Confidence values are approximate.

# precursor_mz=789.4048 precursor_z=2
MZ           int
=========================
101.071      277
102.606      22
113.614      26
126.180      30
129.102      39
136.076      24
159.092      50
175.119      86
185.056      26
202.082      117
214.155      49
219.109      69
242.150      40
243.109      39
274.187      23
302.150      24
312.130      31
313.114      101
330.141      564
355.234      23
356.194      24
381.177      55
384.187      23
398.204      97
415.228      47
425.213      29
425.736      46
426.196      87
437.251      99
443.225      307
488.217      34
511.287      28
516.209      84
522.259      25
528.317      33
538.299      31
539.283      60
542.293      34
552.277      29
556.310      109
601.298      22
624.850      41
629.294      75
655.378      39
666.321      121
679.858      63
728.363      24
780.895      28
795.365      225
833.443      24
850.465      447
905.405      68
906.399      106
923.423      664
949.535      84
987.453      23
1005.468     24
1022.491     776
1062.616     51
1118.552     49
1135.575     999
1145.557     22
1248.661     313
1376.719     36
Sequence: SNQILVQENDYVR (confidence 99%)
Formula: C67H108N20O24
Calculated monoisotopic mass: 1576.7845 Da
Precursor mass error: +6.7 ppm
Matched intensity: 79%
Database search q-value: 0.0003
From protein: DNA-directed RNA polymerase subunit beta' (rpoC, F0RA29)
Position in protein: 1195-1207
Species: Cellulophaga lytica
Measured neutral mass: 1576.795 Da
Peptide ends: one end was not made by the enzyme
Order not fixed by the main ion series: S1-N2
Peak labels: 175.119 [y1]; 274.187 [y2]; 437.251 [y3]; 552.277 [y4]; 666.321 [y5]; 795.365 [y6]; 923.423 [y7]; 1022.491 [y8]; 1135.575 [y9]; 1248.661 [y10]; 1376.719 [y11]; 202.082 [b2]; 330.141 [b3]; 443.225 [b4]; 556.310 [b5]; 655.378 [b6]; 905.405 [y7-H2O]; 906.399 [y7-NH3]; 1005.468 [y8-NH3]; 1118.552 [y9-NH3]; 679.858 [y11-H2O++]; 185.056 [b2-NH3]; 312.130 [b3-H2O]; 313.114 [b3-NH3]; 425.213 [b4-H2O]; 426.196 [b4-NH3]; 538.299 [b5-H2O]; 539.283 [b5-NH3]; 415.228 [a4]; 528.317 [a5]; 214.155 [int. QI-CO]; 242.150 [int. QI]; 243.109 [int. NQ]; 355.234 [int. QIL]; 356.194 [int. NQI]; 101.071 [imm Q]; 136.076 [imm Y]

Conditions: The study covers Cellulophaga lytica and Pseudosulfitobacter pseudonitzschiae. Recorded for this sample: material: cells from agar colonies; medium: RMAR agar (1.2% agar). The protease here was trypsin. Tandem mass spectra were obtained on Orbitrap Exploris 480 by means of HCD fragmentation.